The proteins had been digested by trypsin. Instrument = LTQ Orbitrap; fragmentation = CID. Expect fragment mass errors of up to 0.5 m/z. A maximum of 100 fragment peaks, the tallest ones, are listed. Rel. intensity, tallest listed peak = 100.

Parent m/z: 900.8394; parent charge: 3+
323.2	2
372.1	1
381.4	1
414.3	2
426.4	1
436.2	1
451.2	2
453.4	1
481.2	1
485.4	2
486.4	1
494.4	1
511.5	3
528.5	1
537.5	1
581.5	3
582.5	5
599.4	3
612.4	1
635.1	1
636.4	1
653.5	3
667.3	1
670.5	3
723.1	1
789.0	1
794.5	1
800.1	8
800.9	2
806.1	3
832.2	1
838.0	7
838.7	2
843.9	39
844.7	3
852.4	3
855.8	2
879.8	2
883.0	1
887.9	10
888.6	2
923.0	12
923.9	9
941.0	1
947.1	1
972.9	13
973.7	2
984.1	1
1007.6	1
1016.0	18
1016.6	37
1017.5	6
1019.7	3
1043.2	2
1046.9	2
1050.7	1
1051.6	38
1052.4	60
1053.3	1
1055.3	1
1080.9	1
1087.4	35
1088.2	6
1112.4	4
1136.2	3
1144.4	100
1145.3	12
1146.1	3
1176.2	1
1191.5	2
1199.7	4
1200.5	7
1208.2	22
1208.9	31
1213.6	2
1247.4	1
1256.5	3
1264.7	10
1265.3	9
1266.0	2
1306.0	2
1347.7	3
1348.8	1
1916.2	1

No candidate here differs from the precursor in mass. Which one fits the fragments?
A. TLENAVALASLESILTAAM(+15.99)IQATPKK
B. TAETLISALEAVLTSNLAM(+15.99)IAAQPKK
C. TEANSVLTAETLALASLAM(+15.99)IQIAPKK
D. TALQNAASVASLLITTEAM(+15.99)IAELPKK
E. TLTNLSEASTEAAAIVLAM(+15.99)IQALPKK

D fits best.

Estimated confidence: very strong, 99%
Assigned peaks: y4 485.4, b6-H2O 581.5, b6 599.4, b7-NH3 653.5, b7 670.5, y23-H2O 3+ 800.1, y23 3+ 806.1, y15 2+ or y24 3+ 843.9, y16 2+ 887.9, y17 2+ 923.0, y18 2+ 972.9, y19 2+ 1016.0, y9 1016.6, y9 isotope 1017.5, y20 2+ 1051.6, y21 2+ 1087.4, y22 2+ 1144.4, y23 2+ 1208.2, y24 2+ 1264.7, y12 1347.7, y12 isotope 1348.8